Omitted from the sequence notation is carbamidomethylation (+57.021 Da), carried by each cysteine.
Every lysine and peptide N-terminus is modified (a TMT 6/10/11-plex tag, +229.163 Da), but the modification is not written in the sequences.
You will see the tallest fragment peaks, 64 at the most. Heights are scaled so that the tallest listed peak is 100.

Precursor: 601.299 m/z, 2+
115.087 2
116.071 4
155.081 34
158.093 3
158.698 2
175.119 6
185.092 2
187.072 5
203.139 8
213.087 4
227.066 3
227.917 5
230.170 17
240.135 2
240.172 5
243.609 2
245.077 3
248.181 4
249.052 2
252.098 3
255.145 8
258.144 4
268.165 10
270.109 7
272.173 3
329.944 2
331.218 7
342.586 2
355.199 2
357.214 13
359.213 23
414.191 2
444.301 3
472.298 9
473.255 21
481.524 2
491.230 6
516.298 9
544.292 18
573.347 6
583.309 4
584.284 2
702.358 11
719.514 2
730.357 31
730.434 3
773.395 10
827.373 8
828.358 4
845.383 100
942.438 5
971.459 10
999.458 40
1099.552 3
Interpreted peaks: 155.08 internal PG; 185.09 internal DP-CO; 187.07 internal GE; 203.14 y2; 213.09 internal DP; 227.07 internal ED-H2O; 230.17 tag ion; 245.08 internal ED; 268.17 internal PGL; 270.11 internal DPG; 331.22 a1; 357.21 y4; 359.21 b1; 473.26 b2; 516.30 a3; 544.29 b3; 583.31 b4-H2O; 584.28 b4-NH3; 702.36 a5; 730.36 b5; 827.37 b6-H2O; 828.36 b6-NH3; 845.38 b6; 942.44 b7; 971.46 a8; 999.46 b8
Matches:
1. ENAGEDPGLA | firm, 99%
Modifications: only the fixed ones; Elemental formula: C47[13C]4H81N12[15N]O20; Theoretical neutral mass: 1200.5825 Da; Source protein: Dermcidin (DCD, P81605); Location: 43-52; Taxon: Homo sapiens; Observed mass: 1200.583 Da; Peptide ends: one end was not made by the enzyme; Residues whose order the peaks leave open: G4-E5, L9-A10

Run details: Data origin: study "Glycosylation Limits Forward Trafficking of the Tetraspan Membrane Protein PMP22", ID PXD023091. The sample derives from Homo sapiens. The study asks how N-glycosylation and ER quality control factors limit plasma membrane trafficking of PMP22 and its Charcot-Marie-Tooth disease variants. Myc-tagged wild type, glycosylation-deficient N41Q and unstable L16P PMP22 were expressed in HEK293 cells and co-immunoprecipitated with anti-myc beads; interacting proteins were quantified by TMT 6-plex against mock (untagged) controls. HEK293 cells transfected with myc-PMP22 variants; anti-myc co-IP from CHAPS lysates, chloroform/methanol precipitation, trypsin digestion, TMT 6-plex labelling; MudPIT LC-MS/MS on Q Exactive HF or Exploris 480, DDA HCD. The sample: strain: HEK293; material: cell lysate; treatment: anti-myc co-immunoprecipitation (PMP22 bait); extract: anti-myc immunoprecipitate; method: TMT 6-plex, MudPIT LC-MS/MS. Proteins were digested with trypsin. Fragmentation | HCD.